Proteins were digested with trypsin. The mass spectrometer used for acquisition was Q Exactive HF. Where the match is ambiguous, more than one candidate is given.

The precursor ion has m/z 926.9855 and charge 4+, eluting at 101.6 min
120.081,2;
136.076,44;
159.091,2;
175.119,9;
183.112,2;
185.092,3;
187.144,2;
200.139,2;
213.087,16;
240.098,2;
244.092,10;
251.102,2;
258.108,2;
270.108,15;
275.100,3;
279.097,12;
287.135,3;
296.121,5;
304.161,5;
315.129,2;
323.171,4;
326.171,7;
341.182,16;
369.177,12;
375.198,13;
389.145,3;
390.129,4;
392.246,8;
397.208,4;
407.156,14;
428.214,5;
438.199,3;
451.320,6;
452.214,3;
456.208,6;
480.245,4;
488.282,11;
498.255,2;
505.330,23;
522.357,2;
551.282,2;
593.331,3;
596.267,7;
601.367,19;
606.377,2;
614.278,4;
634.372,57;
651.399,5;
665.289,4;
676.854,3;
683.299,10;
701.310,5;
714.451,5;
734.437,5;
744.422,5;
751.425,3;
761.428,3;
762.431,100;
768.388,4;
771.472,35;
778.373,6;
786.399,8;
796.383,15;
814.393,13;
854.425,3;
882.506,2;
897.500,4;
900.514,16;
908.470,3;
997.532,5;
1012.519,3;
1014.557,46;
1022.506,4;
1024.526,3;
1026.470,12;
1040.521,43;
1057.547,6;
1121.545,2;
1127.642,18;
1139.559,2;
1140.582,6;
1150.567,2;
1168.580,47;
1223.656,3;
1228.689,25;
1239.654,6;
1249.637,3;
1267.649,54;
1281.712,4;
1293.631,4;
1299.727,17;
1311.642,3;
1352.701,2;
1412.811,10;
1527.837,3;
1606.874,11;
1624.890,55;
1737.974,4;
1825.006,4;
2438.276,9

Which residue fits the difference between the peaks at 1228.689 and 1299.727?
Taking the difference yields 71.038, in agreement with alanine (A), residue mass 71.037.

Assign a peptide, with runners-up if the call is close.
1) [TMTpro]-SLEQYDQVPDGVSGTSLPDLATLNEGILLAER [99%]

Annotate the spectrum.
175.119 (y1), 304.161 (y2), 375.198 (y3), 488.282 (y4), 601.367 (y5), 714.451 (y6), 771.472 (y7), 900.514 (y8), 1014.557 (y9), 1127.642 (y10), 1228.689 (y11), 1299.727 (y12), 1412.811 (y13), 1527.837 (y14), 1624.890 (y15), 1737.974 (y16), 1825.006 (y17), 2438.276 (y24), 392.246 (b1), 505.330 (b2), 634.372 (b3), 762.431 (b4), 1040.521 (b6), 1168.580 (b7), 1267.649 (b8), 287.135 (y2-NH3), 882.506 (y8-H2O), 997.532 (y9-NH3), 1281.712 (y12-H2O), 1606.874 (y15-H2O), 744.422 (b4-H2O), 908.470 (b5-NH3), 1022.506 (b6-H2O), 1150.567 (b7-H2O), 1249.637 (b8-H2O), 606.377 (a3), 734.437 (a4), 1140.582 (a7), 1239.654 (a8), 185.092 (int PD-CO), 213.087 (int PD), 240.098 (int EQ-H2O), 244.092 (int DQ), 251.102 (int YD-CO), 258.108 (int EQ), 270.108 (int PDG), 279.097 (int YD), 326.171 (int LPD), 369.177 (int VPDG), 397.208 (int PDLA), 407.156 (int QYD), 456.208 (int PDGVS), 498.255 (int PDLAT), 136.076 (imm(Y))